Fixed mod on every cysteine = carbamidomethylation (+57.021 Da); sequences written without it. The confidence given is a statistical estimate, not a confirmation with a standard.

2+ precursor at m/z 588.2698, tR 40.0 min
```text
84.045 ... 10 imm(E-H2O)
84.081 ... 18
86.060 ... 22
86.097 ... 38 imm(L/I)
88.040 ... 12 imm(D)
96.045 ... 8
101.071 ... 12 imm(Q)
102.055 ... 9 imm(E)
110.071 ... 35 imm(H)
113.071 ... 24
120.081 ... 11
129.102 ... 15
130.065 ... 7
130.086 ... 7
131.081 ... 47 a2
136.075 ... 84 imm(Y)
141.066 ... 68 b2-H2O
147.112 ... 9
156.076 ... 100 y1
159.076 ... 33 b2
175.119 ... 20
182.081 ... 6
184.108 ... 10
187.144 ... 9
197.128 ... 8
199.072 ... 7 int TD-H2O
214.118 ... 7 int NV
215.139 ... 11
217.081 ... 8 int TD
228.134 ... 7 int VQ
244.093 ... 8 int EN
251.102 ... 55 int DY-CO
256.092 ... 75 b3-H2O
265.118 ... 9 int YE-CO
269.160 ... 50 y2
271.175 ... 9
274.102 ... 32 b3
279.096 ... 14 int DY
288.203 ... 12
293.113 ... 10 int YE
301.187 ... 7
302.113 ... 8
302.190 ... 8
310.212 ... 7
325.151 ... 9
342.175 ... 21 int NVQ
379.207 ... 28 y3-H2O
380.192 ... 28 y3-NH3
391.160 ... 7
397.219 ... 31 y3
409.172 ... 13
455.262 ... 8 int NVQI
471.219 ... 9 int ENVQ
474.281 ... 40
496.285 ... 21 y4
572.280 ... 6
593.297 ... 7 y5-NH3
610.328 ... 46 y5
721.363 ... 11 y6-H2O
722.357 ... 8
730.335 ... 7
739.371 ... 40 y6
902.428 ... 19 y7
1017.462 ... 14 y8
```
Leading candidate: GTDYENVQIH (confidence 99%)
PTMs: none
Calculated mass: 1174.5255 Da
Error: -0.4 ppm
Intensity explained: 76%

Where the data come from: Source species: Homo sapiens. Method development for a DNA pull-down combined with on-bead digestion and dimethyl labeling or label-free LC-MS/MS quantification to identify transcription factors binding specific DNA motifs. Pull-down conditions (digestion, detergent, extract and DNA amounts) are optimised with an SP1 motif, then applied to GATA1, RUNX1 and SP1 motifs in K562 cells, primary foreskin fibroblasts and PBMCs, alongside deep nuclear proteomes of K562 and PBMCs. Sample details: strain: K562; treatment: none (nuclear proteome); extract: nuclear extract, FASP digest; method: label-free, SAX fractionation; fraction: SAX pH 6. Fragmentation was done with HCD.